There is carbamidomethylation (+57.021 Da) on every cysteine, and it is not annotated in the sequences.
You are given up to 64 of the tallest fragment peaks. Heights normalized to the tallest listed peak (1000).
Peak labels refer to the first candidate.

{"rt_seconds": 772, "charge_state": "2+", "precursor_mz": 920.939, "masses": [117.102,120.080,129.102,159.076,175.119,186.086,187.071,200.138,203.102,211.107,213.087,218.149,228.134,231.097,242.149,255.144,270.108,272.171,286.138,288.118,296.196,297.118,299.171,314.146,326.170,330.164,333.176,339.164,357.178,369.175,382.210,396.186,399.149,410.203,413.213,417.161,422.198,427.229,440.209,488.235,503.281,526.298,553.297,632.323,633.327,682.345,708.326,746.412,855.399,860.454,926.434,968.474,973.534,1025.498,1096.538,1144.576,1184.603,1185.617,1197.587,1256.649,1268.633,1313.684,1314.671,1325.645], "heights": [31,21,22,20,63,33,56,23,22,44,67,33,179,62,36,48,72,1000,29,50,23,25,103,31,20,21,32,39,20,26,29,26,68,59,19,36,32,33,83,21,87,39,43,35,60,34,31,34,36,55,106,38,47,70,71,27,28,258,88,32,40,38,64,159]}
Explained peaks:
ion	m/z
immonium F	120.080
a2	159.076
y1	175.119
b2	187.071
int(ET-28)	203.102
int(DP)	213.087
int(VGA)	228.134
int(ET)	231.097
int(AVA)	242.149
y2-17	255.144
b3-18	270.108
y2	272.171
int(EVG)	286.138
b3	288.118
int(TEV)	330.164
int(EVGA)	357.178
b4-18	399.149
b4	417.161
y6	708.326
y7	855.399
y8	926.434
b11-18	968.474
y9	1025.498
y10	1096.538
y11	1197.587
y12	1268.633
y13	1325.645
Sequences that fit:
#1 GETEVGATAVAFSSFDPR (prob. 99%)
Modified residues: none
Calculated mass: 1839.8639 Da
Matched intensity: 60%
Cleavages seen: 13 of 17
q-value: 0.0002
Precursor neutral mass: 1839.863 Da

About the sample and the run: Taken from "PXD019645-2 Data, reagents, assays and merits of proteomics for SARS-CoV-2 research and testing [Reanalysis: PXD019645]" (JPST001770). Digested with trypsin. Instrument for these spectra: Orbitrap Fusion Lumos.